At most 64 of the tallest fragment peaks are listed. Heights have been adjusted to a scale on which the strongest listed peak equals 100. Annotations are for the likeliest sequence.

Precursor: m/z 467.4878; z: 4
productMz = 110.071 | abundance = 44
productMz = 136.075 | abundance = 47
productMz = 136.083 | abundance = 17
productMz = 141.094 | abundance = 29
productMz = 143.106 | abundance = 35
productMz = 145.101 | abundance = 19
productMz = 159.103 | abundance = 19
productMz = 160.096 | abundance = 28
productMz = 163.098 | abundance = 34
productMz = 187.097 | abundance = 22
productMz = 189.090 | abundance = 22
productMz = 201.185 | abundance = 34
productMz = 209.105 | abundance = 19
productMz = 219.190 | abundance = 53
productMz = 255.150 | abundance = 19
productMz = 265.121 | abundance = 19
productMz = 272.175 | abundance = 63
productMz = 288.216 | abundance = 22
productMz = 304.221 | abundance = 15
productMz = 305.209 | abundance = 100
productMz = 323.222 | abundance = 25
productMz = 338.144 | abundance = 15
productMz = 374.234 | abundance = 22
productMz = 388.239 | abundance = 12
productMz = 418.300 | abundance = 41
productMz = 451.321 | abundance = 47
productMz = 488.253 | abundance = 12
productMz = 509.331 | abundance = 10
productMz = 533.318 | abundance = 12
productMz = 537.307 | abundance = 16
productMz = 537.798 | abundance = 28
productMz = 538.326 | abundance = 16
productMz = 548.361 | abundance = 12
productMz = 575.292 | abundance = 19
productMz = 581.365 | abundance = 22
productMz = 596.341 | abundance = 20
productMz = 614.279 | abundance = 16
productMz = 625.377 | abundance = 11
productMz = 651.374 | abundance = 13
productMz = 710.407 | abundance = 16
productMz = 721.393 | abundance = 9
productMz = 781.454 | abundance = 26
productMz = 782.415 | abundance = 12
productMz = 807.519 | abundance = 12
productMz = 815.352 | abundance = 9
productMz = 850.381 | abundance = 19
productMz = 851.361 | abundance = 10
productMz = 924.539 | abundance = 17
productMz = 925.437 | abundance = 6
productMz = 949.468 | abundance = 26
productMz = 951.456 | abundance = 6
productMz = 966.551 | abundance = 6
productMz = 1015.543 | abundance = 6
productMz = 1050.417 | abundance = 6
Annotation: 272.175 = y2 | 488.253 = y4 | 575.292 = y5 | 850.381 = y8 | 949.468 = y9 | 418.300 = b1 | 581.365 = b2 | 710.407 = b3 | 781.454 = b4 | 537.798 = b7^2 | 255.150 = y2-17 | 338.144 = int(EAH) | 110.071 = imm. H | 136.075 = imm. Y
Best match: [+304.2054]-IYEAHVGMSSSEPR (0.99)
Modifications: an iTRAQ 8-plex tag on the N-terminus; Monoisotopic mass: 1865.9249 Da; Intensity explained: 33%; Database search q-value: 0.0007

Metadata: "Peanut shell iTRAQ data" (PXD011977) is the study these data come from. Sample organism: Arachis hypogaea. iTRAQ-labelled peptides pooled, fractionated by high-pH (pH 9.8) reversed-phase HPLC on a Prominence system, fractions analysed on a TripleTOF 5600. The sample: run type: fraction series; material: shell; extract: high-pH reversed-phase peptide fraction; itraq channels: mixed treatment conditions. The protease used was trypsin. Tandem mass spectra were obtained on TripleTOF 5600.